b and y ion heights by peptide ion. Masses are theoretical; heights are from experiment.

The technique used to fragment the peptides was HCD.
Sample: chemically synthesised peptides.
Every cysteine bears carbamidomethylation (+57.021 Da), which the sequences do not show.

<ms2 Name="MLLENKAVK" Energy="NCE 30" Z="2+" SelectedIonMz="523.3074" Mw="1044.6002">
<mzs>147.113 245.132 246.181 358.216 401.245 445.313 457.787 559.356 688.399 801.483 914.567</mzs>
<intensities>230 430 20 50 230 40 210 140 390 1000 240</intensities>
<ann>"y1" "b2" "y2" "b3" "y7++" "y4" "y8++" "y5" "y6" "y7" "y8"</ann>
</ms2>

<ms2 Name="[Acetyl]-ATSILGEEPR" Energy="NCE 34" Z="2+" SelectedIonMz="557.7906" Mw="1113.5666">
<mzs>175.119 215.103 272.172 302.135 401.214 415.219 528.303 530.257 587.278 700.362 813.446 900.479 1001.526</mzs>
<intensities>90 70 430 190 80 110 20 80 900 1000 150 100 10</intensities>
<ann>"y1" "b2" "y2" "b3" "y3" "b4" "b5" "y4" "y5" "y6" "y7" "y8" "y9"</ann>
</ms2>

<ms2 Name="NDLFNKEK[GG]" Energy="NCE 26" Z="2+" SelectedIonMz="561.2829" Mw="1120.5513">
<mzs>230.077 261.156 343.161 390.198 446.748 490.230 504.261 518.293 604.273 632.336 732.367 779.405 861.410 892.489 1007.516</mzs>
<intensities>580 170 460 100 60 50 250 150 20 530 20 1000 120 260 70</intensities>
<ann>"b2" "y1" "b3" "y2" "y6++" "b4" "y7++" "y3" "b5" "y4" "b6" "y5" "b7" "y6" "y7"</ann>
</ms2>

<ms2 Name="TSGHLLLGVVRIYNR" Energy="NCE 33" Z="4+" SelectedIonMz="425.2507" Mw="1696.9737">
<mzs>175.119 189.087 289.162 361.209 383.167 410.743 452.225 460.277 484.965 488.788 489.293 496.251 503.972 532.983 545.330 565.309 601.872 609.336 658.414 726.944 820.479</mzs>
<intensities>140 30 20 20 120 100 60 60 250 870 430 120 50 140 810 100 950 70 1000 40 20</intensities>
<ann>"y1" "b2" "y2" "y5++" "b4" "y6++" "y3" "y7++" "y12+++" "y8++" "b10++" "b5" "y13+++" "y14+++" "y9++" "y4" "y10++" "b6" "y11++" "y12++" "y6"</ann>
</ms2>

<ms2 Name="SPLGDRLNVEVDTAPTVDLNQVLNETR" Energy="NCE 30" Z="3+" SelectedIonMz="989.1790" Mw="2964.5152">
<mzs>175.119 185.092 276.167 298.176 355.198 405.209 470.225 476.764 519.252 541.285 590.820 626.326 632.336 648.333 698.857 731.405 734.376 739.410 749.897 785.415 853.453 859.463 940.473 952.521 973.506 1081.564 1086.590 1180.632 1201.617 1295.659 1300.686 1396.707 1401.733 1439.749 1467.744 1498.786</mzs>
<intensities>120 90 230 100 20 120 30 40 420 400 280 30 550 390 260 340 90 40 780 110 150 300 40 330 590 540 320 230 690 280 220 140 120 170 680 1000</intensities>
<ann>"y1" "b2" "y2" "b3" "b4" "y3" "b5" "b9++" "y4" "b10++" "b11++" "b6" "y5" "b12++" "b13++" "y6" "b14++" "b7" "y13++" "y14++" "b8" "y7" "b18++" "b9" "y8" "b10" "y9" "b11" "y10" "b12" "y11" "b13" "y12" "y26++" "b14" "y13"</ann>
</ms2>

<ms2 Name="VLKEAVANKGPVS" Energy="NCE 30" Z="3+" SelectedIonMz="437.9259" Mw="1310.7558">
<mzs>106.050 205.118 213.160 271.171 302.171 320.705 336.687 341.255 356.224 359.193 413.245 477.293 487.287 505.803 541.334 550.309 554.330 601.330 606.851 640.403 672.367 711.440 771.436 825.483 842.473 971.516 1010.599</mzs>
<intensities>1000 80 260 60 110 70 10 40 20 160 60 30 250 280 720 360 190 430 160 270 660 70 60 50 110 80 20</intensities>
<ann>"y1" "y2" "b2" "b5++" "y3" "b6++" "y7++" "b3" "b7++" "y4" "b8++" "b9++" "y5" "b10++" "b5" "y11++" "b11++" "y6" "y12++" "b6" "y7" "b7" "y8" "b8" "y9" "y10" "b10"</ann>
</ms2>